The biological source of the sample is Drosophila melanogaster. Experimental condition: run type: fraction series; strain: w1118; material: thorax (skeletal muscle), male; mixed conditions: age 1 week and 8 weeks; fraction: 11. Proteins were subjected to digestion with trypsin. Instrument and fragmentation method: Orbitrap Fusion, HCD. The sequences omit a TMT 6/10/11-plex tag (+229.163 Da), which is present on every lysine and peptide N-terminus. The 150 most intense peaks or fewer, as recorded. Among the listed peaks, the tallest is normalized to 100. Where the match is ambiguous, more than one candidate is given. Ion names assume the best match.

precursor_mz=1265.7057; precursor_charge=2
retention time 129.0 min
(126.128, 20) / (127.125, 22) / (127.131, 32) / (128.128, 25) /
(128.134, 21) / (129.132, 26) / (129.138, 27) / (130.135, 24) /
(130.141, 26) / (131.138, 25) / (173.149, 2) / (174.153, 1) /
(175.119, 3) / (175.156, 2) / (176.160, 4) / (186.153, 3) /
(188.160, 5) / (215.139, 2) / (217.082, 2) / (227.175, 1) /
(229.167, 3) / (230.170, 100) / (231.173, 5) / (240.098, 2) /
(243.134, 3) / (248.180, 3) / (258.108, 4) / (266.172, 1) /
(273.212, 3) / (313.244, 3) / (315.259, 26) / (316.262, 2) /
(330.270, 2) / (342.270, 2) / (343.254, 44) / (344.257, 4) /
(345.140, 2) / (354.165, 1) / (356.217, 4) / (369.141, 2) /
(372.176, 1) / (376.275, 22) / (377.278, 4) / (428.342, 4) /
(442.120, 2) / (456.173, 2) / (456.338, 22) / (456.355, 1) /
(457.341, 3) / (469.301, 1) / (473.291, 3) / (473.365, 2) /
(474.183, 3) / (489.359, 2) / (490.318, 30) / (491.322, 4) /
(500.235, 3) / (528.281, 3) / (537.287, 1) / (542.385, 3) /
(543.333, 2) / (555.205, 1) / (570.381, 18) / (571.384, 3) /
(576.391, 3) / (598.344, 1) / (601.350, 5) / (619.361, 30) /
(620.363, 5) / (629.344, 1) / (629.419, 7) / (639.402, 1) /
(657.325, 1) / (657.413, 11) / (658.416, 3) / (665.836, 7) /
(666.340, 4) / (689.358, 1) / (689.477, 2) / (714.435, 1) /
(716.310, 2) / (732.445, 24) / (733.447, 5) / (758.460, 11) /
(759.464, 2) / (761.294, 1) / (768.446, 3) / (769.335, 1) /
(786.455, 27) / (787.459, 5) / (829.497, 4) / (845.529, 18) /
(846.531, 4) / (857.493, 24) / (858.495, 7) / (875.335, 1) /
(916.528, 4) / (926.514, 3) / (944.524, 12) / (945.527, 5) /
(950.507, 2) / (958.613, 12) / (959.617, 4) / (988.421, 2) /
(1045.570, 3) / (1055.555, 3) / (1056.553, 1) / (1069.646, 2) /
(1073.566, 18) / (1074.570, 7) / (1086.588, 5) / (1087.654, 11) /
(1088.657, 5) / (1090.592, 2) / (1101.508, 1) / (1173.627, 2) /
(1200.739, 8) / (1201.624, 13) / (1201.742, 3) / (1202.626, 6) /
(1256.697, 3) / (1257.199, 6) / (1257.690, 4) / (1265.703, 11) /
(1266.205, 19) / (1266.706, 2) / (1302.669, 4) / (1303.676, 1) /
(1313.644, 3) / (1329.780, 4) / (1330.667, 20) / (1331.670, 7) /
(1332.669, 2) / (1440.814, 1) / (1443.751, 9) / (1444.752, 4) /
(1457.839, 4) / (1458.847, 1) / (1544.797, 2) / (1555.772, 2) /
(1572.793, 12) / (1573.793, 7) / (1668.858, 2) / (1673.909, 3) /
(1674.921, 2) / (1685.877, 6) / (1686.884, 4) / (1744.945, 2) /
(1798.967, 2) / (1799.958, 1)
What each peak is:
376.275	y1 +K
490.318	y2 +N
619.361	y3 +E
732.445	y4 +I
845.529	y5 +L
958.613	y6 +L
1087.654	y7 +E
1200.739	y8 +I
1329.780	y9 +E
1457.839	y10 +Q
1673.909	y12 +SE
1744.945	y13 +A
343.254	b1 +I
456.338	b2 +I
570.381	b3 +N
657.413	b4 +S
786.455	b5 +E
857.493	b6 +A
944.524	b7 +S
1073.566	b8 +E
1201.624	b9 +Q
1330.667	b10 +E
1443.751	b11 +I
1572.793	b12 +E
1685.877	b13 +L
1798.967	b14 +L
473.291	y2-NH3
601.350	y3-H2O
714.435	y4-H2O
1069.646	y7-H2O
1440.814	y10-NH3
639.402	b4-H2O
768.446	b5-H2O
926.514	b7-H2O
1055.555	b8-H2O
1313.644	b10-NH3
1555.772	b12-NH3
1668.858	b13-NH3
315.259	a1
428.342	a2
542.385	a3
629.419	a4
758.460	a5
829.497	a6
916.528	a7
1045.570	a8
1173.627	a9
1302.669	a10
1544.797	a12
1256.697	precursor-H2O^2
1257.199	precursor-NH3^2
1265.703	precursor^2
215.139	internal EI-CO
217.082	internal SE
227.175	internal LL
240.098	internal EQ-H2O
243.134	internal EI
258.108	internal EQ
345.140	internal SEQ
354.165	internal EIE-H2O
356.217	internal IEL
372.176	internal EIE
469.301	internal IELL
474.183	internal SEQE
500.235	internal EQEI
230.170	intact tag
126.128	tag reporter
127.125	tag reporter
127.131	tag reporter
128.128	tag reporter
128.134	tag reporter
129.132	tag reporter
129.138	tag reporter
130.135	tag reporter
130.141	tag reporter
131.138	tag reporter
231.173	intact tag 13C
316.262	a1 13C
344.257	b1 13C
377.278	y1 13C
457.341	b2 13C
491.322	y2 13C
571.384	b3 13C
620.363	y3 13C
658.416	b4 13C
733.447	y4 13C
759.464	a5 13C
787.459	b5 13C
846.531	y5 13C
858.495	b6 13C
945.527	b7 13C
959.617	y6 13C
1056.553	b8-H2O 13C
1074.570	b8 13C
1088.657	y7 13C
1201.742	y8 13C
1202.626	b9 13C
1257.690	precursor-NH3^2 13C
1266.205	precursor^2 13C
1266.706	precursor^2 13C2
1303.676	a10 13C
1331.670	b10 13C
1332.669	b10 13C2
1444.752	b11 13C
1458.847	y10 13C
1573.793	b12 13C
1674.921	y12 13C
1686.884	b13 13C
1799.958	b14 13C
Assignment: IINSEASEQEIELLIENK - near certain, 99%
Modified residues: only the fixed ones
Formula: C105[13C]8H190N24[15N]2O38
Calculated mass: 2529.3943 Da
Backbone bonds with an ion: 17 of 17
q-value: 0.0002
Protein: Syntaxin-4 (Syx4, Q7KVY7)
Species: Drosophila melanogaster